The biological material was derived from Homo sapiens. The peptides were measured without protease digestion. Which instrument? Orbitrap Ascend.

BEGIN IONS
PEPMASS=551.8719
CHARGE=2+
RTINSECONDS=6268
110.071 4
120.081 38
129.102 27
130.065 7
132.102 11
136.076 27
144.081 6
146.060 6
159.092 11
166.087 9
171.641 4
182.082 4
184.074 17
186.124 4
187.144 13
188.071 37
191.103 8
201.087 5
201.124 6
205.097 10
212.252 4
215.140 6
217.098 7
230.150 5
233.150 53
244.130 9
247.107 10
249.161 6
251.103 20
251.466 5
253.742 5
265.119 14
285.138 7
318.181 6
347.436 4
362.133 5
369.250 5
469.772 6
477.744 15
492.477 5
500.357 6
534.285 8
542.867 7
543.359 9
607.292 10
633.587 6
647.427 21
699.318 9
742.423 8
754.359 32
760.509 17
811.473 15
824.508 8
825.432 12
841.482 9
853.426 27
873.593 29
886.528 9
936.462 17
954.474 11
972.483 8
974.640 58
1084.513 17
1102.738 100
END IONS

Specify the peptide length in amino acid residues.
Residue count: 9.

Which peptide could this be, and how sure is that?
* KTLLFVRLL	0.99

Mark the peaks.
{"120.081": "F immonium", "132.102": "y1", "230.150": "b2", "500.357": "y4", "542.867": "precursor-H2O²⁺", "543.359": "precursor-NH3²⁺", "647.427": "y5", "760.509": "y6", "873.593": "y7", "974.640": "y8", "1102.738": "precursor"}

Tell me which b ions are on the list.
b2.

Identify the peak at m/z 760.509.
m/z 760.509 corresponds to y6, i.e. the last 6 residues (LFVRLL), charge 1+.

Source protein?
Signal recognition particle receptor subunit beta (SRPRB, Q9Y5M8), residues 77 to 85.